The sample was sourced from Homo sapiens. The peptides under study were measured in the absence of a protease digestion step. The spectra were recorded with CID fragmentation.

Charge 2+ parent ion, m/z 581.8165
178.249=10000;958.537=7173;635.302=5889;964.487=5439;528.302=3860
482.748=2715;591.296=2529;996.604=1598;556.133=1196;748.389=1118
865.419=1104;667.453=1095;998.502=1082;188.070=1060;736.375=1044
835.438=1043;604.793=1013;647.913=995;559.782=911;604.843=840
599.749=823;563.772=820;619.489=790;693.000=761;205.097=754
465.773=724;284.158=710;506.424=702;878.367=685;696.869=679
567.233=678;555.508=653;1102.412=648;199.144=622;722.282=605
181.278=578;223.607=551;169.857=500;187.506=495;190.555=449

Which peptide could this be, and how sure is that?
VVVEFRDLW (confidence 0.99)

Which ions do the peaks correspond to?
199.144 is b2+, 205.097 is y1+, 482.748 is y7++, 736.375 is y5+, 865.419 is y6+, 958.537 is b8+, 964.487 is y7+

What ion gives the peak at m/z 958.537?
Peak m/z 958.537 -> b8+: the first 8 residues (VVVEFRDL), charge 1+.

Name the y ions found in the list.
y1, y5, y6 and y7.

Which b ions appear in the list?
b2 and b8.